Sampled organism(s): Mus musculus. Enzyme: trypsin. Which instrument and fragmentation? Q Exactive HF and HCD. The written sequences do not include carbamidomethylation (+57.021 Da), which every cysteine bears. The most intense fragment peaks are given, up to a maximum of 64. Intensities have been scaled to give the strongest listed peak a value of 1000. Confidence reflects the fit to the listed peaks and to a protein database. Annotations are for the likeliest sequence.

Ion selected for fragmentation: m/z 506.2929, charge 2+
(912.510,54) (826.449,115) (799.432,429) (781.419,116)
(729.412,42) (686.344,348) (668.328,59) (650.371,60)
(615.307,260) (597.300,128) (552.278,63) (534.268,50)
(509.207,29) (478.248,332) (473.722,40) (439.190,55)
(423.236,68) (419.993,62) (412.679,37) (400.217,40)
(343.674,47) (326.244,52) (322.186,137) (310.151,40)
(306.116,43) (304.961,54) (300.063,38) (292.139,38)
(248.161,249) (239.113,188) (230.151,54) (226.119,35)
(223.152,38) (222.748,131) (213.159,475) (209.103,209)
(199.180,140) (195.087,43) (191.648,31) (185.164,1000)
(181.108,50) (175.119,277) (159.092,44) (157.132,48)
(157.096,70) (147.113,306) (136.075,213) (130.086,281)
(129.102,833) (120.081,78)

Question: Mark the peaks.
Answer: 185.164 (a2+); 129.102 (y1-H2O+); 213.159 (b2+); 799.432 (y7+); 686.344 (y6+); 478.248 (y4+); 147.113 (y1+); 130.086 (y1-NH3+); 615.307 (y5+); 248.161 (y2+); 209.103 (int. AH); 239.113 (int. HT); 322.186 (int. IAH); 597.300 (y5-H2O+); 781.419 (y7-H2O+); 423.236 (int. IAHT); 668.328 (y6-H2O+); 439.190 (int. AHTE); 230.151 (y2-H2O+); 912.510 (y8+); 326.244 (b3+); 181.108 (int. AH-CO); 343.674 (y6++); 310.151 (int. AHT); 400.217 (y7++); 292.139 (int. AHT-H2O)

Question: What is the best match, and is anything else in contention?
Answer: VIIAHTETK
Confidence: very high

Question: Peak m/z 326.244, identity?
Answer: Ion b3+ is the peak at m/z 326.244: the first 3 residues (VII), charge 1+.

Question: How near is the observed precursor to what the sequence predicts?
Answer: theoretical_mz=506.2953; error=-4.7 ppm.